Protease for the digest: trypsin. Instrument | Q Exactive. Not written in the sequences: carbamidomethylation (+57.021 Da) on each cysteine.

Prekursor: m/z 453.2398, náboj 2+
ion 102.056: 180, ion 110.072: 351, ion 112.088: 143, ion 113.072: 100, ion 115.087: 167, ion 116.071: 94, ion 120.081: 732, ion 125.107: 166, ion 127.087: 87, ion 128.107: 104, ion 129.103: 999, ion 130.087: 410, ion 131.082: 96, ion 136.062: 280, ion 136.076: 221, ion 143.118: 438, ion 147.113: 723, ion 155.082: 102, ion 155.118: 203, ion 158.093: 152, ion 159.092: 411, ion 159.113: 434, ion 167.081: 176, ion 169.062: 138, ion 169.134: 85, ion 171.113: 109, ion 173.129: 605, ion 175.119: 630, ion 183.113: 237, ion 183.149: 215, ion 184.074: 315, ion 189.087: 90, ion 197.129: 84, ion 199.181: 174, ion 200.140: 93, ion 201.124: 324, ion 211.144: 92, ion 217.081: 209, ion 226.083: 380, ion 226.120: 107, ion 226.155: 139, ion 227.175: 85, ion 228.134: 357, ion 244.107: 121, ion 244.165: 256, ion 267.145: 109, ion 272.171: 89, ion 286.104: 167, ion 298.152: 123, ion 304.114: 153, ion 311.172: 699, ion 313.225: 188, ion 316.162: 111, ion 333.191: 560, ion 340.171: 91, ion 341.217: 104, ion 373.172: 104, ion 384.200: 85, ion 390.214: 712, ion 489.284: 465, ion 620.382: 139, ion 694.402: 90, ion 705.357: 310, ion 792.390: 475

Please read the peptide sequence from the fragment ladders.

Precursor: m/z 453.2398; charge: 2+; neutral mass: 904.465 Da.

y ladder (C-terminus first), start = water + proton (19.018):
y1 147.113: +128.095 = K
y2 333.191: +186.078 = W
y3 390.214: +57.023 = G
y4 489.284: +99.070 = V
y6 705.357: +216.073 = tentatively D + T, or E + S, order unknown
y7 792.390: +87.033 = S
From the end of the y ladder to the whole peptide (MH+): 113.08 = L/I

These singly charged ions give only part of the sequence: LS<gap 216.073>VGWK. Read L as L or I.

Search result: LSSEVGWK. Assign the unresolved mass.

216.073 Da is SE, whose residues add up to 216.075.
Its calculated mass is 904.465 Da, and the precursor gives 904.465.

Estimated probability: 99%
Peak identities: 102.056 (imm E); 129.103 (y1-H2O); 130.087 (y1-NH3); 147.113 (y1); 159.092 (imm W); 173.129 (a2); 183.113 (b2-H2O); 201.124 (b2); 286.104 (internal SSE-H2O); 304.114 (internal SSE); 316.162 (y2-NH3); 333.191 (y2); 373.172 (internal SEVG); 390.214 (y3); 489.284 (y4); 705.357 (y6); 792.390 (y7)